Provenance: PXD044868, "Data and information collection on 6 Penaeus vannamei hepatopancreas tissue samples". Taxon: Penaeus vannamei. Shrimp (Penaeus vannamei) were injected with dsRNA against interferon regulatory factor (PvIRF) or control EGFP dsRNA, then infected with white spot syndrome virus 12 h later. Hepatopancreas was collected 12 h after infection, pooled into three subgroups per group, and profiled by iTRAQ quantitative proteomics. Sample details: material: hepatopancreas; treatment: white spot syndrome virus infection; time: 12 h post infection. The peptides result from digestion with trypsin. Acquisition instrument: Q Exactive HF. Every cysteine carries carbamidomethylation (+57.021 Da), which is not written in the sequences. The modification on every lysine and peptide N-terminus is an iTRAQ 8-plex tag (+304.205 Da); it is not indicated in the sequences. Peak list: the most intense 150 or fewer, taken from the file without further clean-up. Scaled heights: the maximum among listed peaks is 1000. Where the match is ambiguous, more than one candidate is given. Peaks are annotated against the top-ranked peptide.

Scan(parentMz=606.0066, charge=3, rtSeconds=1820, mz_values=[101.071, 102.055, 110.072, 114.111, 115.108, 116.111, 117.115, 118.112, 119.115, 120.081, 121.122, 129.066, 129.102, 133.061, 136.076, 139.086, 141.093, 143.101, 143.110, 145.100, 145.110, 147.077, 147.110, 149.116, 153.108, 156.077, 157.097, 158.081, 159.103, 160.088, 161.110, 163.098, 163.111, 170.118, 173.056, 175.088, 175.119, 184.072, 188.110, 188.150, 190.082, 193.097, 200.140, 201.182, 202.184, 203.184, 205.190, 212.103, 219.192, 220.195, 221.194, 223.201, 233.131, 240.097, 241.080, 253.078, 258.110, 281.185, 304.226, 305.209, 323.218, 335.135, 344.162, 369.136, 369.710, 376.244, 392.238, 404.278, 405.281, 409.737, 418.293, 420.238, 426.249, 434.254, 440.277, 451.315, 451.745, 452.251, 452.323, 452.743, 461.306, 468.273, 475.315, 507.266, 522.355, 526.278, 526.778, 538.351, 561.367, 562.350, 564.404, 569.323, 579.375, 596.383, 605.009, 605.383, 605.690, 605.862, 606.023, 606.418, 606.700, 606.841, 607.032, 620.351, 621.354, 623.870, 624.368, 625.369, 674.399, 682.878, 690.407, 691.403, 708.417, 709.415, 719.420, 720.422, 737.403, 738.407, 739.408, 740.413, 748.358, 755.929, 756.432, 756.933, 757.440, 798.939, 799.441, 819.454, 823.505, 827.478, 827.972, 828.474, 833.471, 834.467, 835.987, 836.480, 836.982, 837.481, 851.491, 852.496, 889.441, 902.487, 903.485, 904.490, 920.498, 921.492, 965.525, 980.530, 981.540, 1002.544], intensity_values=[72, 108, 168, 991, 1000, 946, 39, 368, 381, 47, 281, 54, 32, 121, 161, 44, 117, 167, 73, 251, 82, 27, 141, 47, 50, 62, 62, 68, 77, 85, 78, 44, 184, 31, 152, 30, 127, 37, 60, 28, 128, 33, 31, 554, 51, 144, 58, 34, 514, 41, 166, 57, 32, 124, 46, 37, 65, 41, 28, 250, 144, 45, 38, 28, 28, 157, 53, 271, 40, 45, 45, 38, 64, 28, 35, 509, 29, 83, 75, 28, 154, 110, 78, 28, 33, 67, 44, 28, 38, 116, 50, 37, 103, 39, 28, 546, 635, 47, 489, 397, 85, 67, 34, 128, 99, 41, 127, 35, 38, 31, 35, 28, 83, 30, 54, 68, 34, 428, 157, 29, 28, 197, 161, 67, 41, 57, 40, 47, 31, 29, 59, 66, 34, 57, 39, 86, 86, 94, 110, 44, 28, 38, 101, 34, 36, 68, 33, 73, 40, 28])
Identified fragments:
y1	451.315
y2	579.375
y3	708.417
y4	836.480
y5	965.525
b1	404.278
b2	461.306
b3	624.368
b4	738.407
b5	851.491
b6	980.530
y2-H2O	561.367
y2-NH3	562.350
y3-H2O	690.407
y4-NH3	819.454
y4-H2O++	409.737
b5-H2O	833.471
b5-NH3	834.467
int(GYN)	335.135
imm. Q	101.071
imm. E	102.055
imm. Y	136.076
tag reporter	114.111
tag reporter	115.108
tag reporter	116.111
tag reporter	117.115
tag reporter	118.112
tag reporter	119.115
tag reporter	121.122
b1 iso1	405.281
b3 iso1	625.369
y3 iso1	709.415
b4 iso1	739.408
b4 iso2	740.413
b5 iso1	852.496
b6 iso1	981.540
Call: VGYNIEQEQK (99%)
Theoretical neutral mass: 1814.9988 Da | Share of listed intensity explained: 40% | Cleavages seen: 9 of 9 | Precursor neutral mass: 1814.998 Da